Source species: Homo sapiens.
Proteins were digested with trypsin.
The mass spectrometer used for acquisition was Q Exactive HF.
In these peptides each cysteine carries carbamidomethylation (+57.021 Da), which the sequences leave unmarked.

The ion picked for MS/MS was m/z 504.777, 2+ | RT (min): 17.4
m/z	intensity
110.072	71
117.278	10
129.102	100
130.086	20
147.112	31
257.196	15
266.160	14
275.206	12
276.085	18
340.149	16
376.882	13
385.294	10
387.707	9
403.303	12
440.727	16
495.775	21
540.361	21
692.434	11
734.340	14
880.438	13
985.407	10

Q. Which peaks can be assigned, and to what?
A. 147.112 is y1, 275.206 is y2, 403.303 is y3, 540.361 is y4, 340.149 is b3, 734.340 is b6, 129.102 is y1-H2O, 130.086 is y1-NH3, 257.196 is y2-H2O, 495.775 is precursor-H2O²⁺, 266.160 is int HK, 110.072 is Imm-H

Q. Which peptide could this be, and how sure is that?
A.
  [-17.0265]-QEVEHKKK, secure

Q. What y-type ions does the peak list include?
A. y1, y2, y3 and y4.

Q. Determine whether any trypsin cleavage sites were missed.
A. The sequence shows 2: after K6 and K7.

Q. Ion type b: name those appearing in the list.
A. b3 and b6.